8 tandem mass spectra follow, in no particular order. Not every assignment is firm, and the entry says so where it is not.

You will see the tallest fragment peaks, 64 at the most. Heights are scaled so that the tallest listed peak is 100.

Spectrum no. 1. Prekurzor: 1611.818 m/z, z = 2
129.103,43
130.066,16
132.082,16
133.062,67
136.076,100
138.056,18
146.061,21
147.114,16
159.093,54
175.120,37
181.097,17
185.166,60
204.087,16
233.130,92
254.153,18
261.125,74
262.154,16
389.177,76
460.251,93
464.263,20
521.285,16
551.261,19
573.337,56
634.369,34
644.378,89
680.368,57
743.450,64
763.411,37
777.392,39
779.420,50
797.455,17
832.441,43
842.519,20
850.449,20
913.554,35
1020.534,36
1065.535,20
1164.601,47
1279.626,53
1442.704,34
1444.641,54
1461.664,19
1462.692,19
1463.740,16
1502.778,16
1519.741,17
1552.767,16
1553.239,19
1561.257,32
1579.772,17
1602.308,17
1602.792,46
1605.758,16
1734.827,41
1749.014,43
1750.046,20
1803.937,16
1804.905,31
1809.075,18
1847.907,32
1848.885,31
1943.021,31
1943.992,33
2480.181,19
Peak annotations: y1 +K at 147.114 | y4 +ANQ at 460.251 | y5 +L at 573.337 | y6 +A at 644.378 | y7 +V at 743.450 | y8 +V at 842.519 | y9 +A at 913.554 | y17 at 1943.021 | b5 at 464.263 | b6 +G at 521.285 | b7 +L at 634.369 | b8 +E at 763.411 | b9 +S at 850.449 | b11 +SQ at 1065.535 | b12 +V at 1164.601 | b13 +D at 1279.626 | b14 +Y at 1442.704 | b15 +Y at 1605.758 | b16 +E at 1734.827 | b17 +I at 1847.907 | y1-H2O at 129.103 | b9-H2O at 832.441 | parent-H2O(2+) at 1602.308 | parent-NH3(2+) at 1602.792 | imm(Y) at 136.076
Proposed peptides:
1. AIAHAGLESSQVDYYEINEAFAVVALANQK picked at isotope +1 | 90%
2. AIAHAGLESSQVDYYEIN(deam)EAFAVVALANQK | 10%
The extra dalton could be deamidation or an isotope peak.
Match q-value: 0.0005

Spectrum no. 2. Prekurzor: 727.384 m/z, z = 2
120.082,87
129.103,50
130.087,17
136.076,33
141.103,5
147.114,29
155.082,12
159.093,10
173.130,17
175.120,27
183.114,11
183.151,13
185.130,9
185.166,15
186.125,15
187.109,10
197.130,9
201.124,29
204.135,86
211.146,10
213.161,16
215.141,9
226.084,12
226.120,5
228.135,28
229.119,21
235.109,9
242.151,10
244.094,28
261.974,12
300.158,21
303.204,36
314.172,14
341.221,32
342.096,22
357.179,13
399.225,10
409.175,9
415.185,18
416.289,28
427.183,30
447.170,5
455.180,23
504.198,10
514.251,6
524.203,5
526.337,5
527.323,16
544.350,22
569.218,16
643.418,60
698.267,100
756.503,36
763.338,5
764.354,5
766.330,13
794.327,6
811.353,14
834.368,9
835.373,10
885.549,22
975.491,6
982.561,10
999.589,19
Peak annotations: y1 +K at 147.114 | y2 +G at 204.135 | y3 +V at 303.204 | y4 +L at 416.289 | y5 +Q at 544.350 | y6 +V at 643.418 | y7 +I at 756.503 | y8 +E at 885.549 | y9 +N at 999.589 | b3 +(pyro)-EDD at 342.096 | b4 +L at 455.180 | b5 +N at 569.218 | b6 +E at 698.267 | b7 +I at 811.353 | y1-H2O at 129.103 | y1-NH3 at 130.087 | y2-H2O at 186.125 | y2-NH3 at 187.109 | y5-NH3 at 527.323 | y9-NH3 at 982.561 | b7-NH3 at 794.327 | a4 at 427.183 | int IV-CO at 185.166 | int DL-CO at 201.124 | int IV at 213.161 | int NE-H2O at 226.084 | int LN at 228.135 | int DL at 229.119 | int QL at 242.151 | int NE at 244.094 | int IVQ at 341.221 | int LNE at 357.179
Proposed peptides:
1. (pyro)-EDDLNEIVQLVGK | 75%
2. something else | 25%

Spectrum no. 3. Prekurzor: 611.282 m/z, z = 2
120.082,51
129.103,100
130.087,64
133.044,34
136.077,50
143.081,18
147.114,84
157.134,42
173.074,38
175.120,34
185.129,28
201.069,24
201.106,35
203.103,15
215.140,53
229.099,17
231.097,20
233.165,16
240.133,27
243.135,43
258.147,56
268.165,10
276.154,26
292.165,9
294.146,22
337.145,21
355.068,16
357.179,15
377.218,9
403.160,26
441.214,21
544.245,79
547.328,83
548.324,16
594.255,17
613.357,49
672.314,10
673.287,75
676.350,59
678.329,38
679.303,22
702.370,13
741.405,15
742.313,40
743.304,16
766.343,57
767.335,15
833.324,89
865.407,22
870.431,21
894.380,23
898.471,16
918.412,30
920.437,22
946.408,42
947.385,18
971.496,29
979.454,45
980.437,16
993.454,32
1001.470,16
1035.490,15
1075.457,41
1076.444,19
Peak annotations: nothing assigned
Proposed peptides: no reliable match

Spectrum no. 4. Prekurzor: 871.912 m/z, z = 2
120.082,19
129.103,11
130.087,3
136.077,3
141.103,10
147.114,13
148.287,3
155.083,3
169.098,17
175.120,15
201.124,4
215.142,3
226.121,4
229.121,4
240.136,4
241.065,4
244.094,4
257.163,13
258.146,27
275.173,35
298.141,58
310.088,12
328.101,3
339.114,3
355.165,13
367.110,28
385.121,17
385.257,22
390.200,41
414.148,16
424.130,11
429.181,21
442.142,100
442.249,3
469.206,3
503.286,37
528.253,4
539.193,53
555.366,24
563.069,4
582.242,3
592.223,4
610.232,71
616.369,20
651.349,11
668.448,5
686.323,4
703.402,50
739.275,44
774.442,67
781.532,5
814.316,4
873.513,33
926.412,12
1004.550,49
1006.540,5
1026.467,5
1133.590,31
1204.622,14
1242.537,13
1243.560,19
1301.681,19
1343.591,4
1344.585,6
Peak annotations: y1 +K at 147.114 | y2 +Q at 275.173 | y3 +D at 390.200 | y4 +L at 503.286 | y5 +L at 616.369 | y6 +S at 703.402 | y7 +A at 774.442 | y8 +V at 873.513 | y9 +M at 1004.550 | y10 +E at 1133.590 | y11 +A at 1204.622 | y12 +P at 1301.681 | y12(2+) at 651.349 | b2 +C(pyrocam)P at 241.065 | b3 +S at 328.101 | b4 +G at 385.121 | b5 +G at 442.142 | b6 +P at 539.193 | b7 +A at 610.232 | b8 +E at 739.275 | y1-H2O at 129.103 | y1-NH3 at 130.087 | y2-H2O at 257.163 | y2-NH3 at 258.146 | b3-H2O at 310.088 | b4-H2O at 367.110 | b5-H2O at 424.130 | b7-H2O at 592.223 | a5 at 414.148 | int PA-CO at 141.103 | int GP at 155.083 | int PA at 169.098 | int SL at 201.124 | int GPA at 226.121 | int LD at 229.121 | int DQ at 244.094 | int PAE at 298.141 | int GPAE at 355.165 | int PAEM at 429.181 | int PAEMV at 528.253
Proposed peptides:
1. C(pyrocam)PSGGPAEMVASLLDQK | 75%
2. something else | 25%

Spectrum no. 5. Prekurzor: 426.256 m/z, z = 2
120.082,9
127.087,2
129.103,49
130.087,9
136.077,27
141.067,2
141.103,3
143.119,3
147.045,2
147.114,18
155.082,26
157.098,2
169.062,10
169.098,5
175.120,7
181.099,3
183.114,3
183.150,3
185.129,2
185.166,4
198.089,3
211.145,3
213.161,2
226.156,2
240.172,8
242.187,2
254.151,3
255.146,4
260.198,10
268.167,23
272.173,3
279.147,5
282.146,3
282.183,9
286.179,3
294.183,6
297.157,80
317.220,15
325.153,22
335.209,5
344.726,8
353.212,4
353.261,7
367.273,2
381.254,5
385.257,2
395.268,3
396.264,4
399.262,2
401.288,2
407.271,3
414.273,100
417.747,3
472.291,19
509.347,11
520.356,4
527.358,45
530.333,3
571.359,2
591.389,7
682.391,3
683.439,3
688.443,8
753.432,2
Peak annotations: y1 +K at 147.114 | y2 +I at 260.198 | y3 +G at 317.220 | y4 +P at 414.273 | y5 +L at 527.358 | b2 +(pyro)-EG at 169.062 | b4 +GV at 325.153 | y1-H2O at 129.103 | y1-NH3 at 130.087 | y2-H2O at 242.187 | y4-H2O at 396.264 | a2 at 141.067 | a3 at 198.089 | a4 at 297.157 | int LPG at 268.167 | int LPGI at 381.254
Proposed peptides:
1. (pyro)-EGGVLPGIK | 75%
2. something else | 25%

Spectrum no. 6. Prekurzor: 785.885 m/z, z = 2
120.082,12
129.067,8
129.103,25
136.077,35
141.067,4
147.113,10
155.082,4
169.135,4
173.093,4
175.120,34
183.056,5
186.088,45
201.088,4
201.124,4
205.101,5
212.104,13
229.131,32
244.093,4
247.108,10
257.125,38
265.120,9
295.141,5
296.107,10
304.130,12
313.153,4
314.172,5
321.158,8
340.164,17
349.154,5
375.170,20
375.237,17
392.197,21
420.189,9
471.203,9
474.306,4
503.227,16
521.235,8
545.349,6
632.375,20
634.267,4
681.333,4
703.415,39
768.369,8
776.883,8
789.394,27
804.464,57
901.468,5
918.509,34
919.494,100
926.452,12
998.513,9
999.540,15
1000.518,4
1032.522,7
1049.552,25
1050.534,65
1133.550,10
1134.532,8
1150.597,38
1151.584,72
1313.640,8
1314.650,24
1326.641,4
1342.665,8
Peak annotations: y1 +R at 175.120 | y3 +TV at 375.237 | y4 +V at 474.306 | y5 +A at 545.349 | y6 +S at 632.375 | y7 +A at 703.415 | y8 +T at 804.464 | y9 +N(deam) at 919.494 | y10 +M at 1050.534 | y11 +T at 1151.584 | y12 +Y at 1314.650 | b2 +AG at 129.067 | b3 +G at 186.088 | b4 +A at 257.125 | b5 +Y at 420.189 | b6 +T at 521.235 | y9-H2O at 901.468 | y10-H2O at 1032.522 | y11-H2O at 1133.550 | y11-NH3 at 1134.532 | b6-H2O at 503.227 | b7-H2O at 634.267 | a4 at 229.131 | a5 at 392.197 | parent-H2O(2+) at 776.883 | int TA-H2O at 155.082 | int TA at 173.093 | int VT at 201.124 | int YT-H2O at 247.108 | int YT at 265.120 | int GGAY at 349.154 | imm(Y) at 136.077
Proposed peptides:
1. AGGAYTMN(deam)TASAVTVR | 99%
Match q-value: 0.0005

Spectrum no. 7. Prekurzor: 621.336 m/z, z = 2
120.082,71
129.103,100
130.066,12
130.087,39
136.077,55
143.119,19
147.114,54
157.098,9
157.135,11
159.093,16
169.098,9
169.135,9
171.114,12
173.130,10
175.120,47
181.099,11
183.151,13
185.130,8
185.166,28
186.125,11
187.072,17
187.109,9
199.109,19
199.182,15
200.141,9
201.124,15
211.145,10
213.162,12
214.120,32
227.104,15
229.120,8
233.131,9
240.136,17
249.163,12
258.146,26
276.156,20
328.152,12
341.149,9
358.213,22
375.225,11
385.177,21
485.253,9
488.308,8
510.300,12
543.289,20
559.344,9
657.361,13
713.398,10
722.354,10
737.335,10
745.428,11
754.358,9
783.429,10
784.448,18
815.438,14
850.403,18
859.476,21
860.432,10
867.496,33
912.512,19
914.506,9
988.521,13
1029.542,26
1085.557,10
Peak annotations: y1 +K at 147.114 | y2 +E at 276.156 | y3 +V at 375.225 | y4 +L at 488.308 | y5 +A at 559.344 | y6 +W at 745.428 | y7 +N at 859.476 | y8 +E at 988.521 | y9 +P at 1085.557 | y9(2+) at 543.289 | b1 +(fo)-K at 157.098 | b6 at 754.358 | y1-NH3 at 130.087 | y2-H2O at 258.146 | b6-NH3 at 737.335 | b7-NH3 at 850.403 | a1 at 129.103 | int PEN at 341.149 | int NWAL at 485.253 | imm(W) at 159.093
Proposed peptides:
1. (fo)-KPENWALVEK | 90%
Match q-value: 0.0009

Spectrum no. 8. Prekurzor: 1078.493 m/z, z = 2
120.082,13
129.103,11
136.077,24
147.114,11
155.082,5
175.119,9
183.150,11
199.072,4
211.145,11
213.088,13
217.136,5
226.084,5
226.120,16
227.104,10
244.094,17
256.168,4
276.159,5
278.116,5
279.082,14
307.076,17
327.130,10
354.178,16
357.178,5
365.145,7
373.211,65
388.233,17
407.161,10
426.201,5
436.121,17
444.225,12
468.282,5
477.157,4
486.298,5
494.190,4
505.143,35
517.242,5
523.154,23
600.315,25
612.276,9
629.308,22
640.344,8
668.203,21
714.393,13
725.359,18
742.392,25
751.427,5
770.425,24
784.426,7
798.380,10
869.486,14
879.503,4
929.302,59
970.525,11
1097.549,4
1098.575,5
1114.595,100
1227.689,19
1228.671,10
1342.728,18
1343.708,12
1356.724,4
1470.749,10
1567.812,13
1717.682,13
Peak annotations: y1 +K at 147.114 | y2 +E at 276.159 | y3 +P at 373.211 | y4 +L at 486.298 | y10 at 1114.595 | y11 +L at 1227.689 | y12 +E at 1356.724 | y13 +N at 1470.749 | b2 +C(pyrocam)Y at 307.076 | b3 +E at 436.121 | b4 +S at 523.154 | b7 +YNE at 929.302 | y1-H2O at 129.103 | y4-H2O at 468.282 | b4-H2O at 505.143 | b5-H2O at 668.203 | a2 at 279.082 | int LP-CO at 183.150 | int LP at 211.145 | int NE-H2O at 226.084 | int PE at 227.104 | int NE at 244.094 | int YN at 278.116 | int NEL at 357.178 | int YNE at 407.161 | int PAFQ at 444.225 | int ESYN at 494.190 | int PAFQNA at 629.308 | imm(F) at 120.082 | imm(Y) at 136.077
Proposed peptides:
1. C(pyrocam)YESYNELPAFQNALPEK | 75%
2. something else | 25%

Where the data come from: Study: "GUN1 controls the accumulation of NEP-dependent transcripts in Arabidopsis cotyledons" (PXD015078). This sample is of Arabidopsis thaliana origin. Proteolysis: trypsin. Acquired on Q Exactive.